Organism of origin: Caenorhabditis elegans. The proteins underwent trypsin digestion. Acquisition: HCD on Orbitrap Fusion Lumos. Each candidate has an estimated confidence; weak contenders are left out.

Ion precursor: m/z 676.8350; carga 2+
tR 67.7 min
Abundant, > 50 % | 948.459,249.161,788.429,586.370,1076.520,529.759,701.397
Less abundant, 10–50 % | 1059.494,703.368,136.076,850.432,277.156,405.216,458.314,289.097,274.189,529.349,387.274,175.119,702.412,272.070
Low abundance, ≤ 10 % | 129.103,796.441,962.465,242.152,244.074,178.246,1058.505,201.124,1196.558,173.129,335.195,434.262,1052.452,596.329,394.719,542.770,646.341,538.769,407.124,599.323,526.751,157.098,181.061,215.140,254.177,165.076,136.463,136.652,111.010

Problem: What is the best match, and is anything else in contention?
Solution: YIQC[Carbamidomethyl]SN[Deamidated]GAAIVR
Chance of being right: 99%

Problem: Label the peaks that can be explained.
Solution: 175.119 -> y1 +R; 274.189 -> y2 +V; 387.274 -> y3 +I; 458.314 -> y4 +A; 529.349 -> y5 +A; 586.370 -> y6 +G; 701.397 -> y7 +N[Deamidated]; 788.429 -> y8 +S; 394.719 -> y8²⁺; 948.459 -> y9 +C[Carbamidomethyl]; 1076.520 -> y10 +Q; 538.769 -> y10²⁺; 277.156 -> b2 +YI; 405.216 -> b3 +Q; 1058.505 -> y10-H2O; 1059.494 -> y10-NH3; 529.759 -> y10-H2O²⁺; 249.161 -> a2; 242.152 -> internal-IQ; 289.097 -> internal-QC[Carbamidomethyl]; 136.076 -> imm. Y

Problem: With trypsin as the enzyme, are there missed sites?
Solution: None.

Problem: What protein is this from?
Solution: Chitin-binding domain protein cbd-1 (cbd-1, O45599), residues 708 to 719.

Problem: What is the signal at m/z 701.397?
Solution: Peak m/z 701.397 -> y7: the last 7 residues (NGAAIVR), charge 1+.